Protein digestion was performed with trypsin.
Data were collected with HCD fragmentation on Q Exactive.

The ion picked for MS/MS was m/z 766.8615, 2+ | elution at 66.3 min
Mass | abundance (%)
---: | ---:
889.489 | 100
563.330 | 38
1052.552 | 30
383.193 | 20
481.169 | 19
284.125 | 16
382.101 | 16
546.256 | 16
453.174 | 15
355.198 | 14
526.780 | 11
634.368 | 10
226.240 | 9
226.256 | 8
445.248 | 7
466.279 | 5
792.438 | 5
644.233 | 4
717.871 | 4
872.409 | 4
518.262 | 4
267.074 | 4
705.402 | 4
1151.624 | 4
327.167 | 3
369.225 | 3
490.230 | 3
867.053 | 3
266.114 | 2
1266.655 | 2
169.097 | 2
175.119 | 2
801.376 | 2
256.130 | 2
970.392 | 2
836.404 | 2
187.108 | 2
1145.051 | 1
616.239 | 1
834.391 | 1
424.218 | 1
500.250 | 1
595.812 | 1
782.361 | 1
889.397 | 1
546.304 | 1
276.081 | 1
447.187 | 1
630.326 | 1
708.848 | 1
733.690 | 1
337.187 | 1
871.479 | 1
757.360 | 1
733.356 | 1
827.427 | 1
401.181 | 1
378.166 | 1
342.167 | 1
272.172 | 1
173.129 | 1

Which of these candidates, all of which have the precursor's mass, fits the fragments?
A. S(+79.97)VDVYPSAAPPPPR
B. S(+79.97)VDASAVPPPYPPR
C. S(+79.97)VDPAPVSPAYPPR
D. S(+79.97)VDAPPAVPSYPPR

The answer is A.

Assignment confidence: confident
Fragment ions:
| m/z | ion |
|---|---|
| 175.119 | y1 |
| 272.172 | y2 |
| 369.225 | y3 |
| 466.279 | y4 |
| 563.330 | y5 |
| 634.368 | y6 |
| 705.402 | y7 |
| 792.438 | y8 |
| 889.489 | y9 |
| 445.248 | y9++ |
| 1052.552 | y10 |
| 526.780 | y10++ |
| 1151.624 | y11 |
| 1266.655 | y12 |
| 267.074 | b2 |
| 382.101 | b3 |
| 481.169 | b4 |
| 644.233 | b5 |
| 970.392 | b9 |
| 546.304 | y5-NH3 |
| 871.479 | y9-H2O |
| 518.262 | y10-NH3++ |
| 169.097 | b2-H3PO4 |
| 284.125 | b3-H3PO4 |
| 383.193 | b4-H3PO4 |
| 546.256 | b5-H3PO4 |
| 801.376 | b8-H3PO4 |
| 872.409 | b9-H3PO4 |
| 453.174 | a4 |
| 616.239 | a5 |
| 717.871 | precursor-H3PO4++ |
| 256.130 | int PSA |
| 327.167 | int PSAA |
| 337.187 | int AAPP |
| 378.166 | int DVY |
| 424.218 | int PSAAP |